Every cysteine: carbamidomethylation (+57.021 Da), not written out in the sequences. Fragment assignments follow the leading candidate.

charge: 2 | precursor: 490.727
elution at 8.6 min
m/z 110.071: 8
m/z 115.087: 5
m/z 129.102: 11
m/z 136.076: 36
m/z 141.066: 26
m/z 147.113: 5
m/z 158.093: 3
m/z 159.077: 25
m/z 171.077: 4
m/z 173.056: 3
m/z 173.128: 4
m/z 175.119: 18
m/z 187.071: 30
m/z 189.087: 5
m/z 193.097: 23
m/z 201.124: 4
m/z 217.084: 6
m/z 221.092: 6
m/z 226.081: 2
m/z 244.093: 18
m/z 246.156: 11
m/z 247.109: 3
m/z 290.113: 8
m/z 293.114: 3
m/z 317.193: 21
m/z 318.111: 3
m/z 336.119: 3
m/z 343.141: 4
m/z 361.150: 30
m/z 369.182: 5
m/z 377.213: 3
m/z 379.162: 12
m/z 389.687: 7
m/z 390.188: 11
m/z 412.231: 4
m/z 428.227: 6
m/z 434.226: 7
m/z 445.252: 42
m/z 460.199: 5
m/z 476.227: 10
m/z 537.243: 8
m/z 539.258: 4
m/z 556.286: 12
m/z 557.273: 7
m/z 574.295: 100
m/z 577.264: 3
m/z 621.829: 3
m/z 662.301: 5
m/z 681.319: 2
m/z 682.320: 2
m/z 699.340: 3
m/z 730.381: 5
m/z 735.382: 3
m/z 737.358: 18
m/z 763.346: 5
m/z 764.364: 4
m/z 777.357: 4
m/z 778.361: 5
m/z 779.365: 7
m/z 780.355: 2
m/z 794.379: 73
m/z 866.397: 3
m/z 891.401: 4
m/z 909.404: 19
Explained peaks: 175.119: y1 +R; 246.156: y2 +A; 317.193: y3 +A; 445.252: y4 +Q; 574.295: y5 +E; 737.358: y6 +Y; 369.182: y6++; 794.379: y7 +G; 909.404: y8 +D; 187.071: b2 +AD; 244.093: b3 +G; 158.093: y1-NH3; 428.227: y4-NH3; 556.286: y5-H2O; 557.273: y5-NH3; 777.357: y7-NH3; 891.401: y8-H2O; 226.081: b3-H2O; 159.077: a2; 173.056: internal DG; 193.097: internal GY-CO; 221.092: internal GY; 293.114: internal YE; 336.119: internal DGY; 136.076: immonium Y
Top hit: ADGYEQAAR, secure
Chemical formula: C40H61N13O16
Backbone bonds with an ion: 8 of 8
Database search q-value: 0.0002
From protein: T-complex protein 1 subunit epsilon (Cct5, P80316)
Protein positions: 134-142
Protein's organism: Mus musculus

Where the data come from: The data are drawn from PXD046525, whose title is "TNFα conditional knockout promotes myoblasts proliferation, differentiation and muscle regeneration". The specimen is from Mus musculus. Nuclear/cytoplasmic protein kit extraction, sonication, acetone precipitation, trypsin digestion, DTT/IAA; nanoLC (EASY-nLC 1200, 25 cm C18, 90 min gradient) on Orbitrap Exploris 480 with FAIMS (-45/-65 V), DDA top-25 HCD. Recorded for this sample: material: primary myoblasts; genotype: floxed control (Tnf flox); time: 2 days differentiation; extract: cytoplasmic protein fraction. Proteins were digested with trypsin. MS2 spectra: HCD, acquired on Orbitrap Exploris 480.